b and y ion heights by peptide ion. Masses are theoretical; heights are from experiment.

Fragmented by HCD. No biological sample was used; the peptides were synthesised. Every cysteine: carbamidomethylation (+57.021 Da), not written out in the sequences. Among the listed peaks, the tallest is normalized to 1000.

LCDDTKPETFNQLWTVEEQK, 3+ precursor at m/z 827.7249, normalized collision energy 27
147.113(69) y1
274.122(369) b2
275.171(107) y2
389.149(75) b3
404.214(107) y3
460.230(72) y7(2+)
504.176(75) b4
516.772(10) y8(2+)
530.734(20) b9(2+)
533.257(215) y4
580.801(13) y9(2+)
604.269(34) b10(2+)
605.224(89) b5
632.325(213) y5
661.290(128) b11(2+)
725.319(406) b12(2+)
733.373(582) y6
781.861(89) b13(2+)
874.901(93) b14(2+)
874.928(93) y14(2+)
919.452(1000) y7
925.425(19) b15(2+)
938.976(27) y15(2+)
959.414(32) b8
989.499(66) y16(2+)
1032.536(301) y8
1047.013(31) y17(2+)
1060.462(54) b9
1104.526(220) y18(2+)
1160.595(67) y9
1184.542(57) y19(2+)
1207.530(78) b10
1274.638(54) y10
1321.573(86) b11
1421.706(11) y11
1449.631(37) b12
1562.716(41) b13
1748.849(31) y14

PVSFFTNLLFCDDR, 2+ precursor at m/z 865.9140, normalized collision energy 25
175.119(111) y1
197.128(532) b2
284.160(409) b3
290.146(215) y2
405.173(120) y3
431.229(235) b4
565.203(398) y4
578.297(237) b5
650.803(40) y10(2+)
679.345(125) b6
712.272(816) y5
724.337(32) y11(2+)
767.853(90) y12(2+)
793.388(76) b7
817.388(31) y13(2+)
825.356(743) y6
906.472(211) b8
938.440(311) y7
1019.556(169) b9
1052.483(459) y8
1153.531(812) y9
1166.625(88) b10
1300.599(643) y10
1326.655(13) b11
1441.682(65) b12
1447.667(334) y11
1534.699(1000) y12
1556.709(28) b13
1633.768(78) y13

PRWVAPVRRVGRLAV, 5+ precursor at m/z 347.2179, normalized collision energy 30
118.086(137) y1
189.123(52) y2
220.624(136) b3(2+)
254.161(611) b2
374.912(433) y10(3+)
398.591(1000) y11(3+)
431.614(453) y12(3+)
440.240(145) b3
463.804(135) y8(2+)
493.640(193) y13(3+)
515.320(453) b13(3+)
515.330(453) y5
597.383(220) y11(2+)
614.398(59) y6
646.917(84) y12(2+)

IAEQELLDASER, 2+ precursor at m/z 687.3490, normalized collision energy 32
175.119(233) y1
185.128(538) b2
304.162(53) y2
314.171(174) b3
391.194(170) y3
442.230(69) b4
462.231(737) y4
530.767(30) y9(2+)
571.272(150) b5
577.258(916) y5
684.356(51) b6
690.342(1000) y6
803.426(917) y7
932.468(800) y8
1060.527(404) y9
1189.570(259) y10
1260.607(194) y11

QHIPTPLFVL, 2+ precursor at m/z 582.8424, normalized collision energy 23
132.102(52) y1
231.170(386) y2
266.125(23) b2
337.685(31) b6(2+)
378.239(55) y3
379.209(107) b3
394.227(149) b7(2+)
467.761(979) b8(2+)
476.262(7) b4
517.295(664) b9(2+)
577.309(82) b5
588.376(86) y5
786.476(26) y7
787.446(443) b7
899.560(9) y8
934.515(1000) b8
1033.583(113) b9

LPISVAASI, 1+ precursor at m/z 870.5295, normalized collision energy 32
211.144(1000) b2
219.134(145) y2
290.171(93) y3
324.228(430) b3
361.208(92) y4
411.260(877) b4
510.329(613) b5
581.366(988) b6
652.403(426) b7
739.435(194) b8
757.445(583) y8

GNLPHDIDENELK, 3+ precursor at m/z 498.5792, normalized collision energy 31
147.113(462) y1
172.072(717) b2
260.197(313) y2
285.156(82) b3
374.180(37) y6(2+)
389.239(50) y3
503.282(269) y4
556.765(894) y9(2+)
605.291(1000) y10(2+)
632.325(211) y5
634.294(27) b6
661.833(200) y11(2+)
747.352(239) y6
860.436(97) y7
975.463(254) y8

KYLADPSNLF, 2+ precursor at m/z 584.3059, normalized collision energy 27
166.086(362) y1
279.170(150) y2
292.166(18) b2
344.687(21) b6(2+)
388.203(15) b7(2+)
393.213(10) y3
405.250(77) b3
445.224(40) b8(2+)
476.287(107) b4
501.766(111) b9(2+)
577.298(116) y5
591.314(356) b5
688.366(12) b6
692.325(21) y6
763.362(7) y7
775.398(104) b7
889.441(1000) b8
1002.525(369) b9